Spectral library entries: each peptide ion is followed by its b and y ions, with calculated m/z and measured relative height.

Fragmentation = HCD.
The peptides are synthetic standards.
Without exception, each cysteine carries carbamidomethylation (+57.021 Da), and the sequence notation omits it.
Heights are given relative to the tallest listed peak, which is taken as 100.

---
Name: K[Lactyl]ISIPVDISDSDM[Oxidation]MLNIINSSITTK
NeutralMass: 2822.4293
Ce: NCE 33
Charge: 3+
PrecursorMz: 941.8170
masses: [863.483, 314.207, 401.239, 1090.610, 750.399, 349.208, 1203.694, 976.567, 514.324, 636.356, 825.472, 248.160, 147.113, 549.324, 201.123, 462.292, 1334.735, 938.556, 710.445, 924.442, 1342.674, 1489.709, 469.781, 614.327, 745.358, 1481.770, 413.239]
heights: [100, 96, 92, 81, 80, 66, 36, 35, 32, 32, 25, 22, 22, 21, 19, 18, 14, 11, 10, 9, 9, 5, 5, 4, 4, 3, 2]
assignment: ["y8", "b2", "b3", "y10", "y7", "y3", "y11", "y9", "b4", "y6", "b7", "y2", "y1", "y5", "b3++", "y4", "y12", "b8", "b6", "b16++", "b12", "b13", "b8++", "b11++", "b13++", "y13", "b7++"]

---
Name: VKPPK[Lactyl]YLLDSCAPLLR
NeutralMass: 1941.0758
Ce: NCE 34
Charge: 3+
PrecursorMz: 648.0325
masses: [498.340, 569.377, 175.119, 249.674, 785.456, 228.171, 898.540, 401.287, 288.203, 729.408, 1011.624, 1126.651, 1044.551, 1213.683, 622.392, 931.467]
heights: [100, 45, 44, 20, 14, 14, 12, 11, 8, 6, 5, 4, 4, 4, 4, 4]
assignment: ["y4", "y5", "y1", "y4++", "b6", "b2", "b7", "y3", "y2", "y6", "b8", "b9", "y9", "b10", "b5", "y8"]

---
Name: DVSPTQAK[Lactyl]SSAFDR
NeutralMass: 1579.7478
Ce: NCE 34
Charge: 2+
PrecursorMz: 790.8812
masses: [175.119, 682.315, 953.469, 1073.511, 882.432, 215.103, 1081.527, 595.283, 1279.628, 399.187, 290.146, 508.251, 1182.575]
heights: [100, 37, 28, 28, 24, 23, 16, 15, 14, 12, 7, 7, 6]
assignment: ["y1", "y6", "y8", "b10", "y7", "b2", "y9", "y5", "y11", "b4", "y2", "y4", "y10"]

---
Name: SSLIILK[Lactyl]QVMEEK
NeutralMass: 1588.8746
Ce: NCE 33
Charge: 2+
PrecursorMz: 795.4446
masses: [1189.650, 1076.566, 288.155, 963.482, 401.239, 536.238, 763.365, 635.307, 1302.734, 514.324, 276.155, 405.198, 147.113, 175.071, 627.408, 538.786, 478.295, 1054.651, 827.524, 482.244, 595.328]
heights: [100, 94, 82, 72, 58, 50, 35, 34, 22, 21, 21, 20, 16, 10, 5, 4, 3, 2, 2, 2, 1]
assignment: ["y9", "y8", "b3", "y7", "b4", "y4", "y6", "y5", "y10", "b5", "y2", "y3", "y1", "b2", "b6", "y8++", "b8++", "b9", "b7", "y7++", "y9++"]

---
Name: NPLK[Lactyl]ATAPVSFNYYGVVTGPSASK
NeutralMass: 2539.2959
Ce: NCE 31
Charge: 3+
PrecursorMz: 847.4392
masses: [848.422, 746.404, 902.494, 147.113, 647.336, 546.288, 1065.557, 768.425, 525.303, 838.420, 738.380, 526.293, 234.145, 489.267, 596.340, 697.388, 845.473, 433.243, 1228.621, 745.370, 212.103, 325.187, 1026.526, 349.198, 153.095, 1312.690, 1576.764, 482.777, 1342.664, 305.182, 1489.732, 819.912, 599.827, 964.546]
heights: [100, 17, 16, 16, 14, 13, 12, 10, 9, 8, 8, 7, 6, 6, 6, 5, 5, 4, 4, 3, 3, 3, 2, 2, 2, 1, 1, 1, 1, 1, 1, 1, 1, 1]
assignment: ["b15++", "y8", "y10", "y1", "y7", "y6", "y11", "b7", "b4", "y16++", "b13++", "b10++", "y2", "y5", "b5", "b6", "y9", "b8++", "y12", "y14++", "b2", "b3", "b19++", "b6++", "y3++", "b12", "y15", "b9++", "y13", "y3", "y14", "b14++", "b11++", "b9"]

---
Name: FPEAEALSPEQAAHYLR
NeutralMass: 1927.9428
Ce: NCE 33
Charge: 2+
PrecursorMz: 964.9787
masses: [1084.553, 1171.585, 1284.670, 1355.707, 175.119, 1484.749, 245.128, 374.171, 645.288, 1555.786, 574.251, 1684.829, 445.208, 451.266, 858.458, 891.444, 659.362, 588.325, 730.399, 758.372, 542.780, 778.397]
heights: [100, 94, 42, 33, 25, 23, 16, 15, 13, 13, 12, 12, 10, 9, 9, 8, 7, 7, 6, 5, 4, 4]
assignment: ["y9", "y10", "y11", "y12", "y1", "y13", "b2", "b3", "b6", "y14", "b5", "y15", "b4", "y3", "y7", "y16++", "y5", "y4", "y6", "b7", "y9++", "y14++"]

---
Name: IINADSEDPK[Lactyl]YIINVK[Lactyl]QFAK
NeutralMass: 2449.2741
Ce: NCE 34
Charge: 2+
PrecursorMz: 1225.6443
masses: [693.393, 906.504, 1019.588, 341.218, 1592.905, 227.175, 1132.672, 365.218, 493.277, 792.461, 1295.736, 218.150, 147.113, 412.255, 796.956, 1707.932]
heights: [100, 83, 79, 78, 75, 65, 58, 55, 44, 44, 41, 36, 28, 22, 18, 18]
assignment: ["y5", "y7", "y8", "b3", "y12", "b2", "y9", "y3", "y4", "y6", "y10", "y2", "y1", "b4", "y12++", "y13"]

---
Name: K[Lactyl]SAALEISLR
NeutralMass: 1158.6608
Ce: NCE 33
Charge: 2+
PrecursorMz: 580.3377
masses: [872.520, 959.552, 801.483, 730.446, 617.362, 359.193, 175.119, 488.319, 288.155, 375.235, 430.230, 288.203, 672.356, 543.314, 401.245]
heights: [100, 85, 60, 42, 35, 31, 24, 21, 20, 14, 10, 5, 4, 2, 1]
assignment: ["y8", "y9", "y7", "y6", "y5", "b3", "y1", "y4", "b2", "y3", "b4", "y2", "b6", "b5", "y7++"]